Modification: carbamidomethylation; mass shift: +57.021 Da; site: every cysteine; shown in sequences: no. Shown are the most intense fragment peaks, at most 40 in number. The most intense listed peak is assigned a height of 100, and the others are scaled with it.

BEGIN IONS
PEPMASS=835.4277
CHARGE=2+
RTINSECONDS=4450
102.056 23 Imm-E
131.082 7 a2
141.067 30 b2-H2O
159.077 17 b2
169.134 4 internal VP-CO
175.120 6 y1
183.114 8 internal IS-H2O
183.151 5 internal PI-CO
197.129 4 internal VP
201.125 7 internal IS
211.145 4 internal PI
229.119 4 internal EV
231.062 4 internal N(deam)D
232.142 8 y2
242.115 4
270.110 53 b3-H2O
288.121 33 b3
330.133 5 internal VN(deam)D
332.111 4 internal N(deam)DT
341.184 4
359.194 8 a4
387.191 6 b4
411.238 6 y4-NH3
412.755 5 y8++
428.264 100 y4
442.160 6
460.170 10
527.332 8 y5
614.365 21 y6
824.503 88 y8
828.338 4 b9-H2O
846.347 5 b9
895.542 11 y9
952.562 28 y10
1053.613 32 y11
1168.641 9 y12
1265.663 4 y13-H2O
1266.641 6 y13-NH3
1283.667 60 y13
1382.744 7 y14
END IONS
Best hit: GTEVN(deam)DTGAPISVPVGR [very high]
Elemental formula: C70H116N20O27
Monoisotopic mass: 1668.8319 Da
Mass error: +5.4 ppm
Matched intensity: 96%
Cleavages seen: 13 of 16
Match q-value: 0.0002
Source protein: ATP synthase subunit beta (ATP2, A0A1D8PKZ9)
Location: 99-115
Taxon: Candida albicans
Measured neutral mass: 1668.841 Da
Order not shown by the fragments: G1-T2, P10-I11, P14-V15

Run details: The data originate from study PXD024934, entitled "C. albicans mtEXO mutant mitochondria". The material is from Candida albicans. The sample: material: isolated mitochondria; extract: FASP trypsin digest. The proteins had been digested by trypsin. Setup: LTQ Orbitrap Elite, HCD.